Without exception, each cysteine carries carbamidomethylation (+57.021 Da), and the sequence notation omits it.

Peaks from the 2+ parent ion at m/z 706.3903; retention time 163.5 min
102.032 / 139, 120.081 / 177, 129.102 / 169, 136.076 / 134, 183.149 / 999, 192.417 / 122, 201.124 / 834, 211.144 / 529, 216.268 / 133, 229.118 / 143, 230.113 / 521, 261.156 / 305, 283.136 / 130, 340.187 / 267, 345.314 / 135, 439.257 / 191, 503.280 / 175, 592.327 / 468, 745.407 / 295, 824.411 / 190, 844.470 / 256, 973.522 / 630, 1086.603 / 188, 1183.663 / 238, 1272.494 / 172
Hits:
* DIPIEVLELENK, probability 99%
Elemental formula: C63H106N14O22; Monoisotopic mass: 1410.7606 Da; Precursor mass error: +3.8 ppm; Explained intensity: 75%; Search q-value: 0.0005; Neutral mass: 1410.766 Da; Residues the ladder does not order: D1-I2, L7-E8, L9-E10, N11-K12
Assignments:
| m/z | ion |
|---|---|
| 129.102 | y1-H2O |
| 183.149 | int IP-CO |
| 201.124 | a2 |
| 211.144 | int IP |
| 229.118 | b2 |
| 261.156 | y2 |
| 340.187 | int PIE |
| 439.257 | b4 |
| 503.280 | y4 |
| 592.327 | y10++ |
| 745.407 | y6 |
| 844.470 | y7 |
| 973.522 | y8 |
| 1086.603 | y9 |
| 1183.663 | y10 |

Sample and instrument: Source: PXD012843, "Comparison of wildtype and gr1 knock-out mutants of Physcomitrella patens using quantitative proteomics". The origin of the sample is Physcomitrium patens. The sample: material: protonema; treatment: high light; time: 1 h; mixed genotypes: wild type background (plastid roGFP2 sensor line) and gr1 knockout. Enzymatic digestion was performed using trypsin. For these measurements the instrument was Q Exactive and fragmentation was done by HCD.